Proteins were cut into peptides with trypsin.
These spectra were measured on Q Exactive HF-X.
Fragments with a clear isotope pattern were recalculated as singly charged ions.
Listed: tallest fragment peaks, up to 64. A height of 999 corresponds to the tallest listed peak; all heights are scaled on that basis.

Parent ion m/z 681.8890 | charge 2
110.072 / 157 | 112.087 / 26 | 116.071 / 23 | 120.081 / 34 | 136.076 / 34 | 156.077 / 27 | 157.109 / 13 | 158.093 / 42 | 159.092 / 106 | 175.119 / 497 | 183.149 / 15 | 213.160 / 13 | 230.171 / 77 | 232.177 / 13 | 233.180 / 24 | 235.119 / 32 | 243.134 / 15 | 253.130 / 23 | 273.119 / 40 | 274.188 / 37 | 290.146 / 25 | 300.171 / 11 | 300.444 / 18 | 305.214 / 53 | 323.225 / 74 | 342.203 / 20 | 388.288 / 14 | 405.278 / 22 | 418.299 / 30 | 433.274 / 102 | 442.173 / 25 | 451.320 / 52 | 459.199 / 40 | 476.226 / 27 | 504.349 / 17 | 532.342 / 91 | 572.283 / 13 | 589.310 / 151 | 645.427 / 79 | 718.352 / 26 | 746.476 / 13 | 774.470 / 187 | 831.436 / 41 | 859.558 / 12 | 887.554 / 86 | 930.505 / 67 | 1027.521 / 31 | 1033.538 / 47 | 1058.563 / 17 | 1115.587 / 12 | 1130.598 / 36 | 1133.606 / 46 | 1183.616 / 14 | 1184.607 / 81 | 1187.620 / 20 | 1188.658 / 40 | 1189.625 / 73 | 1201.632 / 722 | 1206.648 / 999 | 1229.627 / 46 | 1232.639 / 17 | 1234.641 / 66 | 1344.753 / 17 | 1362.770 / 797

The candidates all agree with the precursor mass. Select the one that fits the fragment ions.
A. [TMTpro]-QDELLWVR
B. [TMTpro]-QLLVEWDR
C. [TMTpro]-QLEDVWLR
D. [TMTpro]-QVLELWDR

D; [TMTpro]-QVLELWDR.

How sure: secure
Marked peaks:
175.119	y1
290.146	y2
476.226	y3
589.310	y4
718.352	y5
831.436	y6
930.505	y7
433.274	b1
532.342	b2
645.427	b3
774.470	b4
887.554	b5
1188.658	b7
157.109	y1-H2O
158.093	y1-NH3
273.119	y2-NH3
459.199	y3-NH3
572.283	y4-NH3
405.278	a1
504.349	a2
746.476	a4
859.558	a5
1362.770	prec
342.203	VLE internal
112.087	R-NH3 immonium
159.092	W immonium
305.214	cleaved tag